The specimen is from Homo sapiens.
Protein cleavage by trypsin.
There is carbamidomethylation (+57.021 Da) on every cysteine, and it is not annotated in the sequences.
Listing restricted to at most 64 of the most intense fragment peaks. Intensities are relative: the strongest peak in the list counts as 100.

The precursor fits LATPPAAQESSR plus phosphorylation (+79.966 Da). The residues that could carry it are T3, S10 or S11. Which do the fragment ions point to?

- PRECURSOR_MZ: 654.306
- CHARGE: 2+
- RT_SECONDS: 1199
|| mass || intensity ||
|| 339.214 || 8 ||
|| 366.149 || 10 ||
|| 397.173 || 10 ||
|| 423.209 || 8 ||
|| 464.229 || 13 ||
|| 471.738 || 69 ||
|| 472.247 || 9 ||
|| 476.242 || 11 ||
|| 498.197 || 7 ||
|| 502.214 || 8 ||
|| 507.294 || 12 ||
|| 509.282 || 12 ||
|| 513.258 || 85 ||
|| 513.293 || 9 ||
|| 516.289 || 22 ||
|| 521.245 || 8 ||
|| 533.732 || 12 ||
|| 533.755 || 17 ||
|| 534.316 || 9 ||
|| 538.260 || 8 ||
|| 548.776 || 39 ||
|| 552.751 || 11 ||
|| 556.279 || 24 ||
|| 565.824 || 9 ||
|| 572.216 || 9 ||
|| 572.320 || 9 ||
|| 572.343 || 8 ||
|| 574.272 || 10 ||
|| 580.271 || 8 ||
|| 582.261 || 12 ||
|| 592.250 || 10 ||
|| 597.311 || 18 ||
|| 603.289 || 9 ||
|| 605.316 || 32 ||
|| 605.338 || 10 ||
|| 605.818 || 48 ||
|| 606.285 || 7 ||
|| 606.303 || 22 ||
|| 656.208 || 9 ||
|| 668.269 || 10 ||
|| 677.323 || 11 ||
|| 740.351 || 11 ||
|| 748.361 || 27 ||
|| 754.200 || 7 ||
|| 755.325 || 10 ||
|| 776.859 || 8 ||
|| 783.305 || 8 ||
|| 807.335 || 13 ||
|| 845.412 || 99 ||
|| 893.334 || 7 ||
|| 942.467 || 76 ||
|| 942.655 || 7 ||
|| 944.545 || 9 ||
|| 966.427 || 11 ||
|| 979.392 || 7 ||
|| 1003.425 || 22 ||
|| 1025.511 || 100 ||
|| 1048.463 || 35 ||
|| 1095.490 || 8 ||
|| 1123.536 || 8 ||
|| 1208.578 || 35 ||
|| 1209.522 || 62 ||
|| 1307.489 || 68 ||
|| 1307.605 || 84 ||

The signal assigned to y9++ at 471.738, y8 at 845.412 and y9 at 942.467 is compatible with T3 and not with S10. Ion(s) y9++ at 471.738, y8 at 845.412 and y9 at 942.467: match for T3, no match for S11. The peptide is LAT(+79.97)PPAAQESSR; the site is T3.

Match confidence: secure
Interpreted peaks: y5 at 606.285, y6 at 677.323, y7 at 748.361, y8 at 845.412, y8++ at 423.209, y9 at 942.467, y9++ at 471.738, y10-H3PO4 at 1025.511, y10-H3PO4++ at 513.258, y11-H3PO4++ at 548.776, prec-H3PO4++ at 605.316, prec at 1307.605